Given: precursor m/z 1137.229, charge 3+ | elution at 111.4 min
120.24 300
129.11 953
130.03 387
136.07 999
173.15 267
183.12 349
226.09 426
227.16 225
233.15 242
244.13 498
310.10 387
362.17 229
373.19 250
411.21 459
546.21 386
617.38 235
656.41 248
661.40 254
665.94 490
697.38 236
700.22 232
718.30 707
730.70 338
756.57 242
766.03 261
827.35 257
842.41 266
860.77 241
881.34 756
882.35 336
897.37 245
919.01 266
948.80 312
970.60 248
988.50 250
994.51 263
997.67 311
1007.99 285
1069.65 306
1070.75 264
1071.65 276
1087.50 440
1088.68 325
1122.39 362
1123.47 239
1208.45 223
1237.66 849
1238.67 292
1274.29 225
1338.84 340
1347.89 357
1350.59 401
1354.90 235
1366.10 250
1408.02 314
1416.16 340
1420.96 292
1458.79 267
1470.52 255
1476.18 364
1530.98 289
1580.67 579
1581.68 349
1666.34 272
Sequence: FLTALAQDGAVNEEAISVTELDQIYGSYTYK
Assignment confidence: very strong, 99%
Modified residues: none | Intensity explained: 55% | Cleavages seen: 18 of 30 | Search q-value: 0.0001 | Observed mass: 3408.665 Da | Residues whose order the peaks leave open: F1-T3, A4-L5, D8-A10, N12-E13, E14-A15, I16-V18, T19-E20, S27-Y28, Y30-K31
Fragment ions: 129.11 [y1-H2O]; 136.07 [imm. Y]; 233.15 [a2]; 310.10 [y2]; 362.17 [b3]; 373.19 [b7^2]; 411.21 [y3]; 546.21 [b5]; 617.38 [b6]; 661.40 [y5]; 665.94 [b13^2]; 700.22 [y6-H2O]; 718.30 [y6]; 766.03 [b15^2]; 842.41 [b8-H2O]; 881.34 [y7]; 882.35 [y7 13C]; 988.50 [b10]; 994.51 [y8]; 1087.50 [b11]; 1088.68 [b11 13C]; 1122.39 [y9]; 1123.47 [y9 13C]; 1208.45 [b23^2]; 1237.66 [y10]; 1238.67 [y10 13C]; 1350.59 [y11]; 1366.10 [b26-H2O^2]; 1580.67 [y13]; 1581.68 [y13 13C]

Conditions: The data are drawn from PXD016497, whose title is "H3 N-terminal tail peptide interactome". Sample origin: Xenopus laevis. The sample: material: egg extract; extract: biotinylated H3.3 N-terminal tail peptide pull-down, streptavidin beads. The peptides come from proteins digested with trypsin. These are HCD spectra acquired on Orbitrap Fusion. Fragments were measured at unit resolution, so match them within 0.5 m/z.